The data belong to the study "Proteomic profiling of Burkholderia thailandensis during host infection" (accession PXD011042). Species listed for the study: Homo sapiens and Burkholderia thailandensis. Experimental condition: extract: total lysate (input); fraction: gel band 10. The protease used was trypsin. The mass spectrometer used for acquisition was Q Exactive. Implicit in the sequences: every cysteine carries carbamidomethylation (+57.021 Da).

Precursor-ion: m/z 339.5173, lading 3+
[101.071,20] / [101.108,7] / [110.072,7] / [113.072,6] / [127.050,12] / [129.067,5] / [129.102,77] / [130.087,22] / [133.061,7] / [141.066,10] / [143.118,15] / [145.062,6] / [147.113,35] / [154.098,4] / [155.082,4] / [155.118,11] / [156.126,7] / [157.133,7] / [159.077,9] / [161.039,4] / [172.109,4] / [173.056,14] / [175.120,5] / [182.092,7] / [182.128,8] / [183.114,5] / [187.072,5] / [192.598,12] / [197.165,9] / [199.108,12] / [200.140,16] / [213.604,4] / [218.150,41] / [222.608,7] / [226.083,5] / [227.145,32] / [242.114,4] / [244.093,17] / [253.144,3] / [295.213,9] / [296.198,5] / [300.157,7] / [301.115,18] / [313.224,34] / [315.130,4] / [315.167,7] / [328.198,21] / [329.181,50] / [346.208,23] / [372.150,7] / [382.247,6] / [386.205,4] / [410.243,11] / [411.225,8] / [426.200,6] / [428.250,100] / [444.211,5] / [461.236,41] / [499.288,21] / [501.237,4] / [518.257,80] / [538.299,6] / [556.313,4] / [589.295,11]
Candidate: KAIDAGDQAK, probability 0.99
Modifications: none; Elemental formula: C42H73N13O16; Error: +0.2 ppm; Backbone bonds with an ion: 8 of 9; Species: Burkholderia thailandensis; Neutral mass: 1015.530 Da
Interpreted peaks: imm. Q (101.071) | a1 (101.108) | int(AG) (129.067) | y1-H2O (129.102) | y1-NH3 (130.087) | int(GD-CO) (145.062) | y1 (147.113) | int(DA-CO) (159.077) | int(GD) (173.056) | b2-H2O (182.128) | b2-NH3 (183.114) | int(DA) (187.072) | b2 (200.140) | y2 (218.150) | y4-NH3²⁺ (222.608) | int(DQ) (244.093) | b3-H2O (295.213) | b3-NH3 (296.198) | int(AID) (300.157) | int(GDQ) (301.115) | b3 (313.224) | int(DQA) (315.130) | y3-H2O (328.198) | y3-NH3 (329.181) | y3 (346.208) | int(AGDQ) (372.150) | b4-H2O (410.243) | b4-NH3 (411.225) | b4 (428.250) | y4-NH3 (444.211) | y4 (461.236) | b5 (499.288) | y5 (518.257) | b6-H2O (538.299) | b6 (556.313) | y6 (589.295)